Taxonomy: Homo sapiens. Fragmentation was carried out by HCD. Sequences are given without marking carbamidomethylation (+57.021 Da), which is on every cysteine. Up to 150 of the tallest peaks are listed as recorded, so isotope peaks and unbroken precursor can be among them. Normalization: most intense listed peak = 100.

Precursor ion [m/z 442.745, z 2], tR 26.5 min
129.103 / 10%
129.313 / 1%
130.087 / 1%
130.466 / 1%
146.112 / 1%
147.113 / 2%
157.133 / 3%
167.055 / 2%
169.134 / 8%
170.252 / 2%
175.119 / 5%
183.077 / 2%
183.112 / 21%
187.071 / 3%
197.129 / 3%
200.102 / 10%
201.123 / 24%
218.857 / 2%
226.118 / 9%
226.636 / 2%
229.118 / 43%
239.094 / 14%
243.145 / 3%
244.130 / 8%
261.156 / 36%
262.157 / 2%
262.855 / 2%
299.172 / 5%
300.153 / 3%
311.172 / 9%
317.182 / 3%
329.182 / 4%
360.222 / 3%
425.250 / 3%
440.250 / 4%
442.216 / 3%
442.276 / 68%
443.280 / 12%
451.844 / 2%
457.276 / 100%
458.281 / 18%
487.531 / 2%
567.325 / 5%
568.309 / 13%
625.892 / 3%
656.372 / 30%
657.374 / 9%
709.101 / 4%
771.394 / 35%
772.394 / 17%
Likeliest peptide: LDAQPVNK
Reliability: confident
Modifications: none | Intensity explained: 70% | Residues the ladder does not order: none
Peak annotations: 147.11: y1+, 261.16: y2+, 360.22: y3+, 457.28: y4+, 656.37: y6+, 771.39: y7+, 229.12: b2+, 300.15: b3+, 129.10: y1-H2O+, 130.09: y1-NH3+, 243.15: y2-H2O+, 244.13: y2-NH3+, 440.25: y4-NH3+, 568.31: y5-NH3+, 201.12: a2+, 169.13: int. PV-CO, 187.07: int. DA, 197.13: int. PV, 200.10: int. AQ, 226.12: int. QP, 311.17: int. PVN, 262.16: y2+ isotope, 458.28: y4+ isotope, 657.37: y6+ isotope, 772.39: y7+ isotope